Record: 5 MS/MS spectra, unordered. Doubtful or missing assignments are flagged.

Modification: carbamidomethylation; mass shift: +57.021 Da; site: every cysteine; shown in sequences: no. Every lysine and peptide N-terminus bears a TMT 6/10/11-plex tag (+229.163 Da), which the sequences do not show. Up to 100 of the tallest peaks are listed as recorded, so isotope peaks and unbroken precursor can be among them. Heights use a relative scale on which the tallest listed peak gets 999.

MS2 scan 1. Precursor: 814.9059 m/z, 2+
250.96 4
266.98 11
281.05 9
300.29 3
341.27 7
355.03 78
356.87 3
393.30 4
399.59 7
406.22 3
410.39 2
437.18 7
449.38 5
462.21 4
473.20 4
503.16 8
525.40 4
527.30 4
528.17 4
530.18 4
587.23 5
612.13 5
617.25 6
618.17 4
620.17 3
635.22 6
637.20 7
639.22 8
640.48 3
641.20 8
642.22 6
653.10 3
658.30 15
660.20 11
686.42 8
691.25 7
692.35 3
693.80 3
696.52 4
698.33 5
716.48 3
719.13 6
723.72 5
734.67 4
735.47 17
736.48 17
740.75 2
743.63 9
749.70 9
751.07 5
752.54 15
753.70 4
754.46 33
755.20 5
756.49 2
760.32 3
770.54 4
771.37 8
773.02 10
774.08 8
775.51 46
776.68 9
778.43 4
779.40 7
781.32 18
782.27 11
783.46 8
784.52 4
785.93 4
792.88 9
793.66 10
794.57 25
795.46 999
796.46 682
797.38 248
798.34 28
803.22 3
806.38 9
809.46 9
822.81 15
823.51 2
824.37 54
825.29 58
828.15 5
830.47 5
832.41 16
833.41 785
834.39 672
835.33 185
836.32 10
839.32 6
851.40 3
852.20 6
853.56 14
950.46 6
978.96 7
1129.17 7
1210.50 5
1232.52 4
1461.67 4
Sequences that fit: no reliable match
Observed mass: 1627.797 Da

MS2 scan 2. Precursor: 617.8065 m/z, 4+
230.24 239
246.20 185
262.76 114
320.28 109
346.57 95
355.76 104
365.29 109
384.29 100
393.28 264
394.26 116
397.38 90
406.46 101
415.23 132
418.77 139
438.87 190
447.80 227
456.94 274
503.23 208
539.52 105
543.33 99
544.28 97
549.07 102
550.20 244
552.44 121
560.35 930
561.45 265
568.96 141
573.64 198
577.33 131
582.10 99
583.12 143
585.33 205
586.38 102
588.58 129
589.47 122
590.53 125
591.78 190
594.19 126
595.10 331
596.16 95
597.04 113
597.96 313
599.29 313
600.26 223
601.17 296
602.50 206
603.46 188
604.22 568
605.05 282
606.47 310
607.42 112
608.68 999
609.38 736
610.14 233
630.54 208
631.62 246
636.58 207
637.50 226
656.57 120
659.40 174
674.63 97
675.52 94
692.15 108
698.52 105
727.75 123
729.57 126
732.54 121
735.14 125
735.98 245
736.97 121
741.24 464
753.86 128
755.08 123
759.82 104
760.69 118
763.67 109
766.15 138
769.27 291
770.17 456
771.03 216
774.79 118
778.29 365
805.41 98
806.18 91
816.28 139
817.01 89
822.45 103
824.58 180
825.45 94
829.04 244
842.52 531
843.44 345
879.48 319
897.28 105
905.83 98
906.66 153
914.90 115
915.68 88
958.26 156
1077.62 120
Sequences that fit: unknown
Observed mass: 2467.197 Da

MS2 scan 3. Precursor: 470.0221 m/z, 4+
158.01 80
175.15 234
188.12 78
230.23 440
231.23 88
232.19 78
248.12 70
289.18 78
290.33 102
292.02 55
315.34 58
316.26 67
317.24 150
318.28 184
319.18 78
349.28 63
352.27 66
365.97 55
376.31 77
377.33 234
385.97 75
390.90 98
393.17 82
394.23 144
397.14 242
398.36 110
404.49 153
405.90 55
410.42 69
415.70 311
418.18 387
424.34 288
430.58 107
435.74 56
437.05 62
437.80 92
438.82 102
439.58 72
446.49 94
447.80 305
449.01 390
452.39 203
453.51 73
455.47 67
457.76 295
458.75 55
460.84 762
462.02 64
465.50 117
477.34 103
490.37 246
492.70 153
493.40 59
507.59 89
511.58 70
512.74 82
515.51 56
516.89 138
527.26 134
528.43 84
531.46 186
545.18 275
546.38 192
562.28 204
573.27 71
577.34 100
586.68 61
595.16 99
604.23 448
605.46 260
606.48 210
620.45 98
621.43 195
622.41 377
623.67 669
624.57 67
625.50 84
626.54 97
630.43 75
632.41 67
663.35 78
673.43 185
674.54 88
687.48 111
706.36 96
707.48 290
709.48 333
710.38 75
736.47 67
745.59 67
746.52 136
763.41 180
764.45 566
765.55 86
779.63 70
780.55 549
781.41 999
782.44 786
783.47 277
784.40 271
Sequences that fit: {"STKQEPNGNSK": 0.50}
Observed mass: 1876.059 Da
Annotation: 376.31 (y_1); 577.34 (y_3); 781.41 (y_10²⁺); 317.24 (b_1); 418.18 (b_2); 452.39 (b_4²⁺); 516.89 (b_5²⁺); 622.41 (b_7²⁺)

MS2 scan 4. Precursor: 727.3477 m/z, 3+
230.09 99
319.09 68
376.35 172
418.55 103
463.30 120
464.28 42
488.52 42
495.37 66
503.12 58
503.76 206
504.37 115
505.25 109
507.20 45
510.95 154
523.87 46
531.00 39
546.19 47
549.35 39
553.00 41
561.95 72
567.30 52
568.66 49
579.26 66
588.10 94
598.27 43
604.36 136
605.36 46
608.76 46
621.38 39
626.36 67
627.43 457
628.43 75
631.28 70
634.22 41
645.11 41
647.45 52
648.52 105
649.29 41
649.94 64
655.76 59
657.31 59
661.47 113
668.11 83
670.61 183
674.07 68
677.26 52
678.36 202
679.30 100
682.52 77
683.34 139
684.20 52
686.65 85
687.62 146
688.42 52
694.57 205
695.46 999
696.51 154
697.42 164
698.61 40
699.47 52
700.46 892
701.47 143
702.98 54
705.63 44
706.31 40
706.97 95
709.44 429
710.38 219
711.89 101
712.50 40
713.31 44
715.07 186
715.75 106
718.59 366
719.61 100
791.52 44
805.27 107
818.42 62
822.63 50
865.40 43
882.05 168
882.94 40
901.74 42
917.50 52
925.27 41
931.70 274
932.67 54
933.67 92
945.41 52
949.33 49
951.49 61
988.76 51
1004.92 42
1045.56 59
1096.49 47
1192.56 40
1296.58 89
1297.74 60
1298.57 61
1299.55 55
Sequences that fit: {"SVSTPSEAGSQDSGDGAVGSR": 0.98}
Molecular formula: C83[13C]4H143N26[15N]O38
From protein: Cytoplasmic dynein 1 intermediate chain 2 (DYNC1I2, Q13409)
Observed mass: 2179.021 Da
Order not fixed by the main ion series: S1-T4, P5-E7, S10-D12, D15-A17, G19-R21
Annotation: 418.55 (y_4); 661.47 (y_7); 718.59 (y_8); 805.27 (y_9); 1192.56 (y_13); 604.36 (b_4); 917.50 (b_7); 988.76 (b_8); 1045.56 (b_9); 882.05 (b_17²⁺); 931.70 (b_18²⁺); 700.46 (y_8-H2O); 588.10 (y_13-H2O²⁺); 605.36 (b_4 iso1); 719.61 (y_8 iso1)

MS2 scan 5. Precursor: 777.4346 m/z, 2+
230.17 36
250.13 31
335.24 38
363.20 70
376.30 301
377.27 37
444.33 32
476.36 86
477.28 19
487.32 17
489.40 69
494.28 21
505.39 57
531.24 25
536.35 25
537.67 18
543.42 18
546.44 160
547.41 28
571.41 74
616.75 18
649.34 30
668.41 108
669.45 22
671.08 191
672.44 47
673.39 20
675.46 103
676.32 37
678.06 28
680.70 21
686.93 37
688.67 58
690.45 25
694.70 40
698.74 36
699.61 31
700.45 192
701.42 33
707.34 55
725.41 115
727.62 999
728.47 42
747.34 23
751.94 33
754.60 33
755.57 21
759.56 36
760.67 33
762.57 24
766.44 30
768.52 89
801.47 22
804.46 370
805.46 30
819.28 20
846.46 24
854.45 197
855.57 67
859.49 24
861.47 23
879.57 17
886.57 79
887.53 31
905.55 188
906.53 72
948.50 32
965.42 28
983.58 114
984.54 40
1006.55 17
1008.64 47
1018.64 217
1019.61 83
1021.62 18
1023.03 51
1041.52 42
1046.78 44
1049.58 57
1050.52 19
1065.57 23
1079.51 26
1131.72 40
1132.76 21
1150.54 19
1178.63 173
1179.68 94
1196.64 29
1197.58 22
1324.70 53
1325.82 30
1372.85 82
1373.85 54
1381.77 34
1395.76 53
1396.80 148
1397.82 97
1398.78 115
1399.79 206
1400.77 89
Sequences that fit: no peptide assigned
Observed mass: 1552.855 Da

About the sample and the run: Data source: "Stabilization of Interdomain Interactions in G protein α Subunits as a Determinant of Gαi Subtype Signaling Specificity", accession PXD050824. Organism(s): Homo sapiens. The digesting enzyme was trypsin. Measured on Orbitrap Fusion (CID). Fragment tolerance: 0.5 m/z.